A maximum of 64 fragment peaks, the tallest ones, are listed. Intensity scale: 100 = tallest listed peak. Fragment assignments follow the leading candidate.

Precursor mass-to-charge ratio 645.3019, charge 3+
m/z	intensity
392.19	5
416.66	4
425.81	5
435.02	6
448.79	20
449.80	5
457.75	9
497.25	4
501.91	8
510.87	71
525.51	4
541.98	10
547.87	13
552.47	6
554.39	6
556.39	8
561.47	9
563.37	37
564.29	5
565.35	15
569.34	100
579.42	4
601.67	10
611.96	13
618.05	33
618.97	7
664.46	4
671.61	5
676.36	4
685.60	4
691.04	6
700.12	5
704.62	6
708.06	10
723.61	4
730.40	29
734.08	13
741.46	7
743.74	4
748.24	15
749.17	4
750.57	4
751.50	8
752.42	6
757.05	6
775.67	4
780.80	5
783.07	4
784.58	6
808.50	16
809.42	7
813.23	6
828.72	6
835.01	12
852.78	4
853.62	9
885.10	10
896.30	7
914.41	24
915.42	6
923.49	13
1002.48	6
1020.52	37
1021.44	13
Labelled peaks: 448.79: b8-H2O++, 457.75: b8++, 501.91: y9-H2O++, 510.87: y9++, 561.47: y10++, 565.35: y5, 579.42: b5, 751.50: y6, 808.50: y7, 809.42: y7 isotope, 853.62: y15-H2O++, 914.41: b8, 915.42: b8 isotope, 923.49: y8, 1020.52: y9, 1021.44: y9 isotope
Best match: LPHC[Carbamidomethyl]ASM[Oxidation]TPDGWSFALK
Assignment confidence: 90%
Alternative assignments: none found
Elemental formula: C86H128N22O25S2
Theoretical neutral mass: 1932.8862 Da
Mass error: -1.2 ppm
Cleavages seen: 7 of 16

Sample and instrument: Species in the dataset: Mus musculus and Rattus norvegicus. Sample conditions: material: brain membrane fraction; treatment: affinity purification with anti-NRX1A; method: Orbitrap Elite, CID top10. The protease used was trypsin. Fragmented by CID. Fragment masses are of low resolution, good to about 0.5 m/z.